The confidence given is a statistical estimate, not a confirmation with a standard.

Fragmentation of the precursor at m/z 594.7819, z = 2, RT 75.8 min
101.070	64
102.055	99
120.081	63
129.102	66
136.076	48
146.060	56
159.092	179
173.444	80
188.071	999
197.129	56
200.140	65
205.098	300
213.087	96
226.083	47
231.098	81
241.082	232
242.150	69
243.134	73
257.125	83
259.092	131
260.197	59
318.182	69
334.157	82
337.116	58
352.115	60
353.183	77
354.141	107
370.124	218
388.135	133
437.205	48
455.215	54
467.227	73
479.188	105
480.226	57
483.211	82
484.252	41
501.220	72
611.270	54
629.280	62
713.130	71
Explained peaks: 205.098 -> y1+ +W; 318.182 -> y2+ +L; 259.092 -> b2+ +EE; 388.135 -> b3+ +E; 501.220 -> b4+ +L; 629.280 -> b5+ +Q; 241.082 -> b2-H2O+; 370.124 -> b3-H2O+; 483.211 -> b4-H2O+; 611.270 -> b5-H2O+; 102.055 -> a1+; 231.098 -> a2+; 484.252 -> int LQQN; 101.070 -> immonium Q; 159.092 -> immonium W
Leading candidate: EEELQQNLW (99%)
Modified residues: none; Molecular formula: C52H77N13O19; Backbone bonds with an ion: 6 of 8; Protein match: Translation initiation factor eIF2B subunit epsilon (EIF2B5, Q13144); Residues: 507-515

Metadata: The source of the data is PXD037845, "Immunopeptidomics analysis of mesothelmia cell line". The sample was prepared from Homo sapiens. Enzyme field: none; sample not digested. The measurements were made on Orbitrap Fusion.